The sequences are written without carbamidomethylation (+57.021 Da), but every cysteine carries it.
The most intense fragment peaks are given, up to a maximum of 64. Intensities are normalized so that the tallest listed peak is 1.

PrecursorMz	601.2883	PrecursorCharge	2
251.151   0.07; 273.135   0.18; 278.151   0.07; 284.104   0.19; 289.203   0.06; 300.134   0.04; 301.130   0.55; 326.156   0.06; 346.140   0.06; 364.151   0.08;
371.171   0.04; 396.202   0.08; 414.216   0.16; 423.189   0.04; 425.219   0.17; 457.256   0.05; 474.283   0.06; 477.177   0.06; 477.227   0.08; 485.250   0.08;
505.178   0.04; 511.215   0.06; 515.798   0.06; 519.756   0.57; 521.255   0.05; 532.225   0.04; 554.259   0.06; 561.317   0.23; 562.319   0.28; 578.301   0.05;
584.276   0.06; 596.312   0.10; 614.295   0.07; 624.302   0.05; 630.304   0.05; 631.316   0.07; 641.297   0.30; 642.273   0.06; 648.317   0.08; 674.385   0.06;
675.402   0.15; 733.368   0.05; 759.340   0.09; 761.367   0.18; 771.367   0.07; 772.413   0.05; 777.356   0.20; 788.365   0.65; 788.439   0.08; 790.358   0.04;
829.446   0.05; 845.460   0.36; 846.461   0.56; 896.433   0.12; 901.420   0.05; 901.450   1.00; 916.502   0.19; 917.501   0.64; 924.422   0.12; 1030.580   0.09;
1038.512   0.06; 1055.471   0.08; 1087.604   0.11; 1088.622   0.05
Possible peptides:
#1 YHLFSEFMK (confidence 0.99)
Modifications: none; Formula: C58H80N12O14S; Precursor mass error: -1.4 ppm; Intensity explained: 52%; Cleavages seen: 8 of 8; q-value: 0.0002; Neutral mass: 1200.562 Da; Cleavage: one end was not made by the enzyme; Residues the ladder does not order: none
Matched peaks:
internal HL 251.151
a2 273.135
y2 278.151
b2 301.130
internal FSE-H2O 346.140
internal FSE 364.151
b3-H2O 396.202
b3 414.216
y3 425.219
internal HLFS 485.250
internal FSEF 511.215
y8^2 519.756
y4 554.259
b5-H2O 630.304
y5 641.297
b5 648.317
b6-H2O 759.340
b6 777.356
y6 788.365
a7 896.433
y7 901.450
b7 924.422
y8 1038.512
b8 1055.471

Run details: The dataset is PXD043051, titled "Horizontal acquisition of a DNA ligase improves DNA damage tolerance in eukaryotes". Material from Adineta vaga was analysed. The proteins underwent trypsin digestion. Measurements were performed with timsTOF Pro as the instrument.